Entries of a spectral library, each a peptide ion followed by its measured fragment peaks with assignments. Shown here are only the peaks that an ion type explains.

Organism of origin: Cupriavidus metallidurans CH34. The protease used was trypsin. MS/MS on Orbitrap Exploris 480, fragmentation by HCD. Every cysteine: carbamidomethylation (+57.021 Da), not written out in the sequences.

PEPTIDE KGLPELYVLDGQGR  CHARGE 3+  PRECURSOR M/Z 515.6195
(158.093 108) [y1-NH3]  (169.097 35) [b2-NH3]  (175.119 225) [y1]  (185.165 102) [internal VL-CO]  (186.087 67) [internal GQ]  (186.123 69) [b2]
(201.123 58) [internal LD-CO]  (213.159 67) [internal VL]  (215.113 41) [y2-NH3]  (227.101 122) [internal PE]  (229.119 69) [internal LD]  (232.141 105) [y2]
(243.135 39) [internal EL]  (299.208 80) [b3]  (340.186 176) [internal LPE]  (360.197 62) [y3]  (400.194 52) [y4-NH3]  (417.220 999) [y4]
(503.249 95) [internal PELY]  (525.304 261) [b5]  (532.247 994) [y5]  (610.391 117) [a6]  (627.318 35) [y6-H2O]  (628.310 42) [y6-NH3]
(638.386 624) [b6]  (645.331 952) [y6]  (744.398 259) [y7]  (773.457 146) [a7]  (801.449 601) [b7]  (907.464 69) [y8]
Estimated confidence: 99%

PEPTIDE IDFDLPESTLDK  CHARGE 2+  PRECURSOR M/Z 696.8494
(147.113 132) [y1]  (201.124 285) [a2]  (229.118 439) [b2]  (262.139 68) [y2]  (375.223 61) [y3]  (378.129 339) [internal DFD]
(395.199 61) [y7^2]  (491.212 129) [b4]  (528.261 42) [internal PESTL]  (563.303 154) [y5]  (643.293 164) [internal PESTLD]  (771.386 122) [y7-H2O]
(789.397 999) [y7]  (902.481 202) [y8]  (1017.512 164) [y9]  (1164.574 172) [y10]  (1279.609 126) [y11]
Estimated confidence: 99%